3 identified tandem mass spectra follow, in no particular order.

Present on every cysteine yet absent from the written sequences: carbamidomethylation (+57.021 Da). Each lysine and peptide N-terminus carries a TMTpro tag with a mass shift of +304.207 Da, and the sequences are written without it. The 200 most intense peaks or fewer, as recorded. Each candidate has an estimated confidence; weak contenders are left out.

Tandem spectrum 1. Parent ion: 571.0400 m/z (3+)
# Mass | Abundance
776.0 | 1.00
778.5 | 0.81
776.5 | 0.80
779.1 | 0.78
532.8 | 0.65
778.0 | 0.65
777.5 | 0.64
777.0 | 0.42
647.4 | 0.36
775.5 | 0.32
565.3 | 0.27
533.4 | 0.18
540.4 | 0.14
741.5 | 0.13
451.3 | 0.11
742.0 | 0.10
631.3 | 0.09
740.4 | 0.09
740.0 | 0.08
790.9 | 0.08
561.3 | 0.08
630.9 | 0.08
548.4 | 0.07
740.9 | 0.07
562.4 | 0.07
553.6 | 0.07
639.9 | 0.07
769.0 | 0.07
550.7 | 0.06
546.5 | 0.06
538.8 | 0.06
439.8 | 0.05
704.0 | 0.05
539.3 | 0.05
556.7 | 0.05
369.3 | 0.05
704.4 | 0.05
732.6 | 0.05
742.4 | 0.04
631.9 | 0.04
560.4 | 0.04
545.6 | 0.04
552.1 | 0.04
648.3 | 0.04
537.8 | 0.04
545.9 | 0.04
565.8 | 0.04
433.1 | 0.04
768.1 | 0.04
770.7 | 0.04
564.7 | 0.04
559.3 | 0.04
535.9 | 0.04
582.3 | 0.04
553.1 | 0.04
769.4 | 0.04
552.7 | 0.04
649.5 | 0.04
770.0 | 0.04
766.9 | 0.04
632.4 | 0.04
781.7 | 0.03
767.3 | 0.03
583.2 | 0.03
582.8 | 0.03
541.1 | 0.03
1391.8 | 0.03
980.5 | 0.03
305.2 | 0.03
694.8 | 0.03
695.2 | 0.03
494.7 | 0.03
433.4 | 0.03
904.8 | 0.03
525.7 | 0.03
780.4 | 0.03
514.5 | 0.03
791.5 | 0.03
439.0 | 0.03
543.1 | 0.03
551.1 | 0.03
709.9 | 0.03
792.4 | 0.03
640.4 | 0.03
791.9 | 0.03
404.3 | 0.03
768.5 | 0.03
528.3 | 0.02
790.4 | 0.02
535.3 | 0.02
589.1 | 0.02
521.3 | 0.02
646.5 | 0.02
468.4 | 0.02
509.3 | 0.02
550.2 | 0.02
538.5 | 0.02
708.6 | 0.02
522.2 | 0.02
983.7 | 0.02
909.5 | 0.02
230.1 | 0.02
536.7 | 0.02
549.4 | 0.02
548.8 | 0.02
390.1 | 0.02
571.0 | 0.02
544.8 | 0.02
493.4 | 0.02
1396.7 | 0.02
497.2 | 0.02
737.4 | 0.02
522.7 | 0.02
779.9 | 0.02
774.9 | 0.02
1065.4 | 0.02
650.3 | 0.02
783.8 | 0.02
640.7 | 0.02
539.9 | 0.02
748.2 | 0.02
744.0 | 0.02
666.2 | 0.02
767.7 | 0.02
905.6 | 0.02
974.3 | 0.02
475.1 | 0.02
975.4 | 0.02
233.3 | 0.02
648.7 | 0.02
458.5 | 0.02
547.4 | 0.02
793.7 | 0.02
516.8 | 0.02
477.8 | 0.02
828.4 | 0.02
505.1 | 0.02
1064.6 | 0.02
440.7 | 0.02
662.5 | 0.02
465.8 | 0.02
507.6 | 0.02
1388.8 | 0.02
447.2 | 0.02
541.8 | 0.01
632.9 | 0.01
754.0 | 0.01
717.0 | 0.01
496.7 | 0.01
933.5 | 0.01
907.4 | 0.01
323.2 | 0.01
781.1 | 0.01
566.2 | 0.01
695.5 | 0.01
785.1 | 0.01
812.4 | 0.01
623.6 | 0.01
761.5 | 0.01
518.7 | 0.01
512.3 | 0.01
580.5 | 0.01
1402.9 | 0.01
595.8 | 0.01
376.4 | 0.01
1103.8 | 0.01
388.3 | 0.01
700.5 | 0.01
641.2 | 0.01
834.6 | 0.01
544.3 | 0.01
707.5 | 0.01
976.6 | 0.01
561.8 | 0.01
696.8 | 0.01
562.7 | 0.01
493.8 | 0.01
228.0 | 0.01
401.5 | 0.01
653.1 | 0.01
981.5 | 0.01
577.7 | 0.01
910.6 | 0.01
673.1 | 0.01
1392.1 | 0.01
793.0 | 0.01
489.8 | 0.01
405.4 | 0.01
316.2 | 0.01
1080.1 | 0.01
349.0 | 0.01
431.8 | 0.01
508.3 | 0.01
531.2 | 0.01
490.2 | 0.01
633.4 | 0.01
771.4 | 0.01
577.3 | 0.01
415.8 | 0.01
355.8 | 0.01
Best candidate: QQAKPVK (90%)
From protein: Hepatoma-derived growth factor-related protein 2 (HDGFL2, Q7Z4V5)
Protein's organism: Homo sapiens
Order not shown by the fragments: Q1-Q2, P5-V6
Identified fragments: 451.3 [y1], 532.8 [b4++], 540.4 [y4++], 561.3 [b2], 565.3 [prec-H2O+++], 631.3 [b6++ or y6-NH3++], 647.4 [y3], 648.3 [y3 isotope]

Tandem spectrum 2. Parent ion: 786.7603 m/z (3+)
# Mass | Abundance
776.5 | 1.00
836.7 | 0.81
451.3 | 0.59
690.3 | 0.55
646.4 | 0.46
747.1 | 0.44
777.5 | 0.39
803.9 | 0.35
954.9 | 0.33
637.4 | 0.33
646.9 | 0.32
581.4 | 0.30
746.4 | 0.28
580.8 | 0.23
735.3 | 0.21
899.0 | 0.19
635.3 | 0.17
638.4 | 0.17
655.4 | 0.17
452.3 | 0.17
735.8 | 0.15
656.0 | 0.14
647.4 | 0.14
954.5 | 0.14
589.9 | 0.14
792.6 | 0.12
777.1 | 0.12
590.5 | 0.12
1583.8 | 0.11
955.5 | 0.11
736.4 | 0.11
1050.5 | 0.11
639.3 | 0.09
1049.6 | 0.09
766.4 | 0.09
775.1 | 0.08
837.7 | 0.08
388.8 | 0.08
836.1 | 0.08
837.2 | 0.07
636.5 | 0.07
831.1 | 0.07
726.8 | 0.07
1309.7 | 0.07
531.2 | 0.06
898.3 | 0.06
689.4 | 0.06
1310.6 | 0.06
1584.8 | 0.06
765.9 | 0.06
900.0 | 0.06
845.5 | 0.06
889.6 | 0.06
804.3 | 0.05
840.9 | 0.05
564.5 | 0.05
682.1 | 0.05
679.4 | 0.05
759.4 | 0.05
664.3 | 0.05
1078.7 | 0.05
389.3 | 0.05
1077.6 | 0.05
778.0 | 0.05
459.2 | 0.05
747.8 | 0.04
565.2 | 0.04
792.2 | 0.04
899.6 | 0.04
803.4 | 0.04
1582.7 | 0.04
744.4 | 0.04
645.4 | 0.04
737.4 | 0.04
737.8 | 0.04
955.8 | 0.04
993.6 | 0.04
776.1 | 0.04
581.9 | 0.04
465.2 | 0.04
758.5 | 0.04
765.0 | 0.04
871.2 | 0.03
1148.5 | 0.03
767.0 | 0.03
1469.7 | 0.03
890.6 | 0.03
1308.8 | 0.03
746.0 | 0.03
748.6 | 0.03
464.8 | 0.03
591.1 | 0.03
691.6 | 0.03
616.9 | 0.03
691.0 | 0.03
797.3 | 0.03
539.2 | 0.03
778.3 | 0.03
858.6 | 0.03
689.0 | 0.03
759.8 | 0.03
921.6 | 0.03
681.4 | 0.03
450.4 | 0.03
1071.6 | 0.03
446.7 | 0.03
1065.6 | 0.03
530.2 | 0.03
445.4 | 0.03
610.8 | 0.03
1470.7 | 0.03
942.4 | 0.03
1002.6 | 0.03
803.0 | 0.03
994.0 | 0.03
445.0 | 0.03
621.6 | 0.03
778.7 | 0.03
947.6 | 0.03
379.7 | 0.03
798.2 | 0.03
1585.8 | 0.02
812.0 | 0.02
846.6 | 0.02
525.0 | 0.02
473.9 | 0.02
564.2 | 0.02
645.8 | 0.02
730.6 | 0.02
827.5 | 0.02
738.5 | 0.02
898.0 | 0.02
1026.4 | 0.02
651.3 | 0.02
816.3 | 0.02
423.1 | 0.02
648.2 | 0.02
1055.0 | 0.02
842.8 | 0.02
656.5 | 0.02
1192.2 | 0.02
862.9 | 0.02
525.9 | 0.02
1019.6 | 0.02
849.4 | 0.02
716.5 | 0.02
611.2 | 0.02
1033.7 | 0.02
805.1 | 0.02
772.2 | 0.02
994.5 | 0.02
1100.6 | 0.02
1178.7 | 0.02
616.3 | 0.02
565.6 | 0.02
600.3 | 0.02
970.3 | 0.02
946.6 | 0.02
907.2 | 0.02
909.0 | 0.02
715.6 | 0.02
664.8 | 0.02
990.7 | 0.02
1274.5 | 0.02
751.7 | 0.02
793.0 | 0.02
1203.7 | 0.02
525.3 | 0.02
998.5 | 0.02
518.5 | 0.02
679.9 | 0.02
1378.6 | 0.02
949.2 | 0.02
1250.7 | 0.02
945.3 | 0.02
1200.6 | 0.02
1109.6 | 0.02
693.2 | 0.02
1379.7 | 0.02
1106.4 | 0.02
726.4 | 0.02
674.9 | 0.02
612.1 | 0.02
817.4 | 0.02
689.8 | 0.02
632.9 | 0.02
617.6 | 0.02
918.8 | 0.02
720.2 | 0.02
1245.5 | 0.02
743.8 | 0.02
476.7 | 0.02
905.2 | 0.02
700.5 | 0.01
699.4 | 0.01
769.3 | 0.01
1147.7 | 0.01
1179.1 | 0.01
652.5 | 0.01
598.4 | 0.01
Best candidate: STAAPLTMTMCLPDLK (99%)
From protein: GDP-fucose protein O-fucosyltransferase 1 (POFUT1, Q9H488)
Protein's organism: Homo sapiens
Order not shown by the fragments: S1-A4, P5-L6, T7-M8, D14-L15
Identified fragments: 451.3 [y1], 452.3 [y1 isotope], 580.8 [b9-H2O++], 589.9 [b9++], 635.3 [b4], 636.5 [b4 isotope], 646.4 [b10-H2O++], 655.4 [b10++], 679.4 [y3], 735.3 [b11++], 776.5 [y4], 845.5 [b6], 846.6 [b6 isotope], 954.9 [b15++], 1049.6 [y6], 1077.6 [b8], 1309.7 [b10], 1310.6 [b10 isotope], 1469.7 [b11], 1470.7 [b11 isotope], 1582.7 [b12]

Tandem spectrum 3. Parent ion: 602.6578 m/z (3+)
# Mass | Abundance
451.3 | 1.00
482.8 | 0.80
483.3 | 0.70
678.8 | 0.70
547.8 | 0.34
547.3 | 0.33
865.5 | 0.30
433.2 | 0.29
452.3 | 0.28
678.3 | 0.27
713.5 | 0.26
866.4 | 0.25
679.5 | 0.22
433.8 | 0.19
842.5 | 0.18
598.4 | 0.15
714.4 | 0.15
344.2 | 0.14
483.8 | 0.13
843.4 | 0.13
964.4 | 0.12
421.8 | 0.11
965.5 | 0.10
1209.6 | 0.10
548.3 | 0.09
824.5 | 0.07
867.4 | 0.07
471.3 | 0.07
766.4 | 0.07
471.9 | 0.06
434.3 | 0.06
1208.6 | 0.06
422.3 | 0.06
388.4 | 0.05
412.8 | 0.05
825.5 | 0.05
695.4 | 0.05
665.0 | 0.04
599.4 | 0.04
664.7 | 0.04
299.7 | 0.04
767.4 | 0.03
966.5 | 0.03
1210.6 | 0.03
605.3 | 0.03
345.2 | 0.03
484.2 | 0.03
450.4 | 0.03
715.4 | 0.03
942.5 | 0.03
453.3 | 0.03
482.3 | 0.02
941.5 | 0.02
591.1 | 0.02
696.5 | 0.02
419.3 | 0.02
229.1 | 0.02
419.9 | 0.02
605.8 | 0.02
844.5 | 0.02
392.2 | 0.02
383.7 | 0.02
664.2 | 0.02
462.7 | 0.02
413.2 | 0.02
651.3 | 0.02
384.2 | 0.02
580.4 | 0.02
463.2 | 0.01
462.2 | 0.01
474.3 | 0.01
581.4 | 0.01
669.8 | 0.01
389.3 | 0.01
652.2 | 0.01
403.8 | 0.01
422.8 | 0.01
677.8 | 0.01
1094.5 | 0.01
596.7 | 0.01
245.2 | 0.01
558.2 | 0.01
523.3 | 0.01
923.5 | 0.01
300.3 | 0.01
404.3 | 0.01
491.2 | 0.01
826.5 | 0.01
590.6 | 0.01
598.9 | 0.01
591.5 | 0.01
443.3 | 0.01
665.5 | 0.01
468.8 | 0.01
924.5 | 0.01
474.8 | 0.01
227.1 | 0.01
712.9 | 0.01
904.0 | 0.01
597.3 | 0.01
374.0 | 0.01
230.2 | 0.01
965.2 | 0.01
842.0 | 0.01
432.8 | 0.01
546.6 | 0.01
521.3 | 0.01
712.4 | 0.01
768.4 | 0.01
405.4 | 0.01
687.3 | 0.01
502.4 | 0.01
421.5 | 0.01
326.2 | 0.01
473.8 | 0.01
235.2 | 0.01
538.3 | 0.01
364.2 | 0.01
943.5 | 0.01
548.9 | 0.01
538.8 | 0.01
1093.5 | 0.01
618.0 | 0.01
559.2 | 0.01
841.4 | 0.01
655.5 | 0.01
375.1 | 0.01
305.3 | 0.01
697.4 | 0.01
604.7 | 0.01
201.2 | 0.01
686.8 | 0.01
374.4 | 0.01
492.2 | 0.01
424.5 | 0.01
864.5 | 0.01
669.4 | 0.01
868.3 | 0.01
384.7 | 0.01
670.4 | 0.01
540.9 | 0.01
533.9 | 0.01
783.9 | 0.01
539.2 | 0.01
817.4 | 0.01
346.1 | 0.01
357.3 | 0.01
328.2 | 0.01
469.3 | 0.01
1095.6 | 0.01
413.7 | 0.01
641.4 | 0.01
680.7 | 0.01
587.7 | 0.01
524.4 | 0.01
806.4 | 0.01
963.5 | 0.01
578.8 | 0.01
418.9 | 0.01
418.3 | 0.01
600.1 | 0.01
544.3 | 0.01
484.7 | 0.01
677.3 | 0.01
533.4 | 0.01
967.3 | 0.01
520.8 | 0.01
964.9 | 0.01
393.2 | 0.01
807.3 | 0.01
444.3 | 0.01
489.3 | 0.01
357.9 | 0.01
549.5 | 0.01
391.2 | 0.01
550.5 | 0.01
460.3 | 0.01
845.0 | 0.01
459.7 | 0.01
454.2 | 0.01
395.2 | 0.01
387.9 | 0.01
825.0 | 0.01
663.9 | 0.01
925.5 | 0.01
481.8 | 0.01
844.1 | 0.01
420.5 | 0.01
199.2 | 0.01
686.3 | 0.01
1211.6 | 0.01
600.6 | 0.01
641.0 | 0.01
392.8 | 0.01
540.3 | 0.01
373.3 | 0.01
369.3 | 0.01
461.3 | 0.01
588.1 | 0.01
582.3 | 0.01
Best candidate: SMQDVVEDFK (99%)
From protein: Keratin, type II cytoskeletal 7 (KRT7, P08729)
Protein's organism: Homo sapiens
Order not shown by the fragments: M2-D4
Identified fragments: 299.7 [y2++], 392.2 [b1], 421.8 [y4++], 433.2 [b5++ or y1-H2O], 451.3 [y1], 452.3 [y1 isotope], 471.3 [y5++], 482.8 [b6++], 547.3 [b7++], 598.4 [y2], 678.3 [b9++], 695.4 [y3-H2O], 713.5 [y3], 714.4 [y3 isotope], 766.4 [b4], 767.4 [b4 isotope], 824.5 [y4-H2O], 842.5 [y4], 865.5 [b5], 941.5 [y5], 964.4 [b6], 1208.6 [b8]

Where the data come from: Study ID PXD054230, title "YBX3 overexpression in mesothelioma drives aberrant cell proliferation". Sample: Homo sapiens. For digestion, trypsin was used. Tandem mass spectra were obtained on Orbitrap Fusion Lumos by means of CID fragmentation. MS2 resolution: low (0.5 m/z tolerance).